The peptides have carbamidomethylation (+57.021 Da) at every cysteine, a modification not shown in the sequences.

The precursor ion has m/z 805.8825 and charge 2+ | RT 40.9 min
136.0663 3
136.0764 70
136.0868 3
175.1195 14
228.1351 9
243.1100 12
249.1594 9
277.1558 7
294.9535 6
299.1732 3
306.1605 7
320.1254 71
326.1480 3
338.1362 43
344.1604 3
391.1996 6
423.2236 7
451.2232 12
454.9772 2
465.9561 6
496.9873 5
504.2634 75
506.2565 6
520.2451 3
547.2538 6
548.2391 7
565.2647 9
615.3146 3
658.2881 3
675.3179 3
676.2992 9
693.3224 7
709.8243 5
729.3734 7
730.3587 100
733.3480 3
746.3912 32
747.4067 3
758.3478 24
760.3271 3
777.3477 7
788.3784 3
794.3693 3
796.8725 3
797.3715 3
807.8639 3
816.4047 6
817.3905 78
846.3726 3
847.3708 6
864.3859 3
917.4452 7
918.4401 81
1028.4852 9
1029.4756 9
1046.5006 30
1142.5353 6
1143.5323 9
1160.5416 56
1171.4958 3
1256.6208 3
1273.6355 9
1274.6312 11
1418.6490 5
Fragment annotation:
175.1195,y1 +R
306.1605,y2 +M
504.2634,y4 +PT
730.3587,y6 +PQ(deam)
817.3905,y7 +S
918.4401,y8 +T
1046.5006,y9 +Q
1160.5416,y10 +N
1273.6355,y11 +L
338.1362,b3 +SSY
451.2232,b4 +L
565.2647,b5 +N
693.3224,b6 +Q
794.3693,b7 +T
1028.4852,y9-H2O
1029.4756,y9-NH3
1142.5353,y10-H2O
320.1254,b3-H2O
547.2538,b5-H2O
548.2391,b5-NH3
675.3179,b6-H2O
676.2992,b6-NH3
777.3477,b7-NH3
864.3859,b8-NH3
423.2236,a4
796.8725,p-H2O^2
797.3715,p-NH3^2
228.1351,internal LN
243.1100,internal NQ
249.1594,internal YL-CO
277.1558,internal YL
326.1480,internal NQT-H2O
344.1604,internal NQT
391.1996,internal YLN
136.0764,imm. Y
1274.6312,y11+i
Proposed sequence: SSYLNQTSPQ(deam)PTMR
Posterior probability: 99%
Also possible: nothing close
Molecular formula: C67H107N19O25S
Error: +6.1 ppm
Share of listed intensity explained: 83%
Bonds covered: 9 of 13
Protein: Serine/threonine-protein kinase PAK 5 (PAK5, Q9P286)
Location: 270-283
Order not shown by the fragments: S1-Y3, P9-Q10, P11-T12

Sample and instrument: The material is from Homo sapiens. Protein cleavage by trypsin. Precursors were fragmented using HCD.